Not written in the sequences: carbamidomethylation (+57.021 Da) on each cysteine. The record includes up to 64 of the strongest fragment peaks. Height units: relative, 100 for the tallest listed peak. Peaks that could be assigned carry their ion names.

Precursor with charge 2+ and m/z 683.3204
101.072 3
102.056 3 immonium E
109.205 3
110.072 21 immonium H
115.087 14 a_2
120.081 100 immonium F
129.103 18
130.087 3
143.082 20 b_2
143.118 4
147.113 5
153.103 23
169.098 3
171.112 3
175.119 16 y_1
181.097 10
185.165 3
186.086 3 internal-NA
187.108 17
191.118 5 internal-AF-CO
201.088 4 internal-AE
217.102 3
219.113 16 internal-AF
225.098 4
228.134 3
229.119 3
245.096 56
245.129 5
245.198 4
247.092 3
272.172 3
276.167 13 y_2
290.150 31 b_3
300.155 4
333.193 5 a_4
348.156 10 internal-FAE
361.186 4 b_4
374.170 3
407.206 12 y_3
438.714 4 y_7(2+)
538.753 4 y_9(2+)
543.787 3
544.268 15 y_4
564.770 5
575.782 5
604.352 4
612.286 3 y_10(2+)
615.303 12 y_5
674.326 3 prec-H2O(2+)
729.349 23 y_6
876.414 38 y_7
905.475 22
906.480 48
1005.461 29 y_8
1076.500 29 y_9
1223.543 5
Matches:
* AAFAEFNAHMTR [99%]
Mods: none
Formula: C60H88N18O17S
Monoisotopic mass: 1364.6296 Da
Precursor error: -2.4 ppm
Intensity explained: 61%
Backbone bonds with an ion: 10 of 11
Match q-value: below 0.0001
Observed mass: 1364.626 Da
Order taken from the database: none

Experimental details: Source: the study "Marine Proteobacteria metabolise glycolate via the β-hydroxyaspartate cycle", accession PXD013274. Sample source (organism): Paracoccus denitrificans PD1222. Sample conditions: strain: PD1222; material: cells; time: mid-exponential phase; extract: SDS lysate, tryptic peptides (SP3). Digestion protease: trypsin. The experiment used Q Exactive as its mass spectrometer.